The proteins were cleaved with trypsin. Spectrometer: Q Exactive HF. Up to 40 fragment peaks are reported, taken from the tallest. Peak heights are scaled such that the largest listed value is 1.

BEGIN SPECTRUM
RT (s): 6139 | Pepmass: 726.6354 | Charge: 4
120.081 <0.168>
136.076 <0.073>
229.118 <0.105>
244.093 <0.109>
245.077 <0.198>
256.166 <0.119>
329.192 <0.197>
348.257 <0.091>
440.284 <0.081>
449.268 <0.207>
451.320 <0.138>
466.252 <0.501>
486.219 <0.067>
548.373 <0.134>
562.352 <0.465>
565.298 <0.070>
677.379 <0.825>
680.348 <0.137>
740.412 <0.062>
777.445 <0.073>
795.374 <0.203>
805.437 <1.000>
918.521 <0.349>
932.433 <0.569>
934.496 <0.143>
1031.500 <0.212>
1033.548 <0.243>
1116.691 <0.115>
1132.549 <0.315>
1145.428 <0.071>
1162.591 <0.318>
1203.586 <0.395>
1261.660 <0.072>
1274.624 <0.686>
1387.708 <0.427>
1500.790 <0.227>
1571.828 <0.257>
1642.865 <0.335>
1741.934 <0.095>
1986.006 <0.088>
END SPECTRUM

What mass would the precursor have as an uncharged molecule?
Result 2902.512 Da; calc: (m/z − 1.00728) × 4.

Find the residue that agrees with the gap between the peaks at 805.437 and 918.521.
gap=113.084; residue=leucine or isoleucine (L/I); residue mass=113.084

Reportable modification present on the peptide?
Yes. The peptide carries the following: a TMTpro tag on the N-terminus.

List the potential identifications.
#1 (tmtpro)-GSLDQLDEVAALIAATVHDVDHPGR 0.99

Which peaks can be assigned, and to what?
  805.437 b5
  677.379 b4
  1274.624 y12
  932.433 y8
  466.252 y4
  562.352 b3
  1387.708 y13
  1203.586 y11
  918.521 b6
  1642.865 y16
  1162.591 b8
  1132.549 y10
  1571.828 y15
  1033.548 b7
  1500.790 y14
  1031.500 y9
  449.268 b2
  795.374 y7
  245.077 int(DE)
  329.192 y3
  680.348 y6
  256.166 int(AAL)
  244.093 int(DQ)
  229.118 int(LD)
  1741.934 y17
  1986.006 y19
  777.445 a5
  1261.660 b9
  486.219 int(QLDE)

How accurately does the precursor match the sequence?
The theoretical value, m/z 726.6350, yields a relative error of +0.5 ppm.

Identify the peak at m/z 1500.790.
Peak at m/z 1500.790, assigned y14: the last 14 residues (LIAATVHDVDHPGR), charge 1+.